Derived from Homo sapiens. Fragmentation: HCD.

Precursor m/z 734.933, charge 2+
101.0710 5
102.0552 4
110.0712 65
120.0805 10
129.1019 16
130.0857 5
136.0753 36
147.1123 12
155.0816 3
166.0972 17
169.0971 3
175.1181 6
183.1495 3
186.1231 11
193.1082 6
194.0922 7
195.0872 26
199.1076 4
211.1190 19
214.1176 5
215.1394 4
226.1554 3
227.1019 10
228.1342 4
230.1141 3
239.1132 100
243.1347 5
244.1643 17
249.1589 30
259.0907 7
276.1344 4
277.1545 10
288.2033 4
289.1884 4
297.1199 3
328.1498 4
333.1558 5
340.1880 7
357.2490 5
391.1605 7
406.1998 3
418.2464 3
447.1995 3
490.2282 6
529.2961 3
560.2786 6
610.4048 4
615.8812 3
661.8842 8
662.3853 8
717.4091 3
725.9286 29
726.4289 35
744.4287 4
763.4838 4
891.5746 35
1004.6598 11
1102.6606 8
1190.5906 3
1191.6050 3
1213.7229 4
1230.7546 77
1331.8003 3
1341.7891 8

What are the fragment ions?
{"147.1123": "y1", "357.2490": "y3", "610.4048": "y5", "891.5746": "y8", "1004.6598": "y9", "1230.7546": "y11", "615.8812": "y11(2+)", "1331.8003": "y12", "239.1132": "b2", "661.8842": "b12(2+)", "129.1019": "y1-18", "130.0857": "y1-17", "1213.7229": "y11-17", "447.1995": "b4-18", "560.2786": "b5-18", "211.1190": "a2", "725.9286": "p-18(2+)", "169.0971": "int AP", "199.1076": "int TP", "215.1394": "int EL-28", "227.1019": "int PE", "243.1347": "int EL", "328.1498": "int TPE", "340.1880": "int PEL", "102.0552": "Imm-E", "110.0712": "Imm-H", "662.3853": "b12(2+) isotope", "726.4289": "p-18(2+) isotope"}

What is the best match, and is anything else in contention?
HTPELPLAPRPLK
Probability: 98%
Runners-up: none